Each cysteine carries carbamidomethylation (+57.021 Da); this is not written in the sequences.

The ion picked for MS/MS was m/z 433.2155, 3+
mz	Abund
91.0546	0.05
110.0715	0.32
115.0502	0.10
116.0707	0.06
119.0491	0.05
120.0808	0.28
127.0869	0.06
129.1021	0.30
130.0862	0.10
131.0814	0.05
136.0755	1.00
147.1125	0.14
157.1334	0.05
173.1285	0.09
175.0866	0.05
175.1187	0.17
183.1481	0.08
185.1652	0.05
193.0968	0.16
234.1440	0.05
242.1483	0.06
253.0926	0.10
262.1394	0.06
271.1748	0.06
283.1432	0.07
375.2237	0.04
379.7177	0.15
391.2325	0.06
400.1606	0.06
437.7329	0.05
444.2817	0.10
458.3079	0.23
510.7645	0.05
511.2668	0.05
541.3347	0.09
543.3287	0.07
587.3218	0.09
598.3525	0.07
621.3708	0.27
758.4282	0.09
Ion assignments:
175.1187  y1
458.3079  y4
621.3708  y5
758.4282  y6
379.7177  y6++
510.7645  y8++
115.0502  b2
271.1748  y2-NH3
253.0926  internal-DH
400.1606  internal-FDH
110.0715  H immonium
120.0808  F immonium
136.0755  Y immonium
511.2668  y8++ iso1
Candidate peptides: {"GGYFDHYGIIR": 0.99}
PTMs: none
Chemical formula: C61H84N16O16
Theoretical neutral mass: 1296.6251 Da
Precursor mass error: -0.3 ppm
Explained intensity: 58%
Backbone bonds with an ion: 6 of 10
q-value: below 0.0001

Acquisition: The origin of the sample is Glycine max. Protein cleavage by trypsin. Instrument used: Q Exactive HF.